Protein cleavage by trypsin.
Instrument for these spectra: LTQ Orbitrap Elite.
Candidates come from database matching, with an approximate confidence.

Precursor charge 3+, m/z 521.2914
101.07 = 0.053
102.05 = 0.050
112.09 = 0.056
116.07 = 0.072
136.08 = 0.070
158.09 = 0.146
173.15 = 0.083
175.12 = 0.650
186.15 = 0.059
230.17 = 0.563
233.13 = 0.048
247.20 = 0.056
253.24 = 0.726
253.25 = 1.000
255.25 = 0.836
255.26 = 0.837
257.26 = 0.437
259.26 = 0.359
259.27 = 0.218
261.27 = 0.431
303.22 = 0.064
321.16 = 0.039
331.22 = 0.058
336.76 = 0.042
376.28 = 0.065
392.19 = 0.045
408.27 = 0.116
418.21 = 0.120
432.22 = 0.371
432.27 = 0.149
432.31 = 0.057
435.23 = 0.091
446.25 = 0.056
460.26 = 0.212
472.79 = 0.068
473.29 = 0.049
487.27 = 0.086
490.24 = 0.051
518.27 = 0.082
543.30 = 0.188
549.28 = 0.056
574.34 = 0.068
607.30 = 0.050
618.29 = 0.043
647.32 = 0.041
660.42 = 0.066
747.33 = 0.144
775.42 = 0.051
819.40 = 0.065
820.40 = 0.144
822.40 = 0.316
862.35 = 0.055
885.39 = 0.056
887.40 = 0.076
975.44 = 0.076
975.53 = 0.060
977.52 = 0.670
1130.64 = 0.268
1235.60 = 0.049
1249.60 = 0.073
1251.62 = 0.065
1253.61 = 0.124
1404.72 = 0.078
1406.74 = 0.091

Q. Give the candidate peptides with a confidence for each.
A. [+229.1629]-K[+229.1629]IDEADQER
Confidence: 0.99
Other candidates: -

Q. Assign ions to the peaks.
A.
101.07 → imm(Q)
102.05 → imm(E)
112.09 → imm(R-NH3)
158.09 → y1-NH3
175.12 → y1
230.17 → intact tag
408.27 → b3^2
432.22 → y3
472.79 → b4^2
618.29 → y5
747.33 → y6
862.35 → y7
975.44 → y8
1130.64 → b6

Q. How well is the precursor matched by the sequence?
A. Error in ppm: +0.7 (calculated m/z 521.2911).

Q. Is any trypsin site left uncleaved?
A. 1 left uncut: after K1.

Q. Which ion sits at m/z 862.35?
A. m/z 862.35 = y7; the last 7 residues (DEADQER), charge 1+.

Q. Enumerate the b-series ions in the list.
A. b3, b4 and b6.